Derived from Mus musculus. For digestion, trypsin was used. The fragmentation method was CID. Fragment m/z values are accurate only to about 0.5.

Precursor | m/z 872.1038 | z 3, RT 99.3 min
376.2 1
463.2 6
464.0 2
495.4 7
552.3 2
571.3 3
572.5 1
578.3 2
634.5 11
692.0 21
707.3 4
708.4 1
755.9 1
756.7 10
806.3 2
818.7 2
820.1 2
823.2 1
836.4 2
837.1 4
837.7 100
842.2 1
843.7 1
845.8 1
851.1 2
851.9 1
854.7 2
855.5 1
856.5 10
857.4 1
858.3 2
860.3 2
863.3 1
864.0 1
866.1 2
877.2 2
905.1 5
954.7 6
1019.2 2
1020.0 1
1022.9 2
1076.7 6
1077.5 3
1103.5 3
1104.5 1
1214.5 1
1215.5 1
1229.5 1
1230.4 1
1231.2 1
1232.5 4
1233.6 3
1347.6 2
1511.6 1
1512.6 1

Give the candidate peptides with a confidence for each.
(tmt)-LLDRFDYDDEPEAVEDSK(tmt)
P(correct): 0.99

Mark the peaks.
692.0 -> b9++; 634.5 -> b8++; 756.7 -> b10++; 856.5 -> b5-H2O; 495.4 -> b6++; 1076.7 -> b16++; 463.2 -> y2; 905.1 -> b13++; 1232.5 -> y9; 707.3 -> y4; 1233.6 -> y9 isotope; 1103.5 -> y8; 571.3 -> b3; 866.1 -> p-H2O+++; 1022.9 -> y15++; 578.3 -> y3; 1019.2 -> b15++; 806.3 -> y5; 552.3 -> y8++; 1347.6 -> y10; 464.0 -> y2 isotope; 1104.5 -> y8 isotope; 1512.6 -> b10 isotope; 1511.6 -> b10; 708.4 -> y4 isotope; 857.4 -> b5-H2O isotope

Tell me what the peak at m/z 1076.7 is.
For m/z 1076.7, the assignment is b16++: the first 16 residues (LLDRFDYDDEPEAVED), charge 2+.

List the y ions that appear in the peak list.
y2, y3, y4, y5, y8, y9, y10 and y15.

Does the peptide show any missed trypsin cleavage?
Number missed: 1, directly after R4.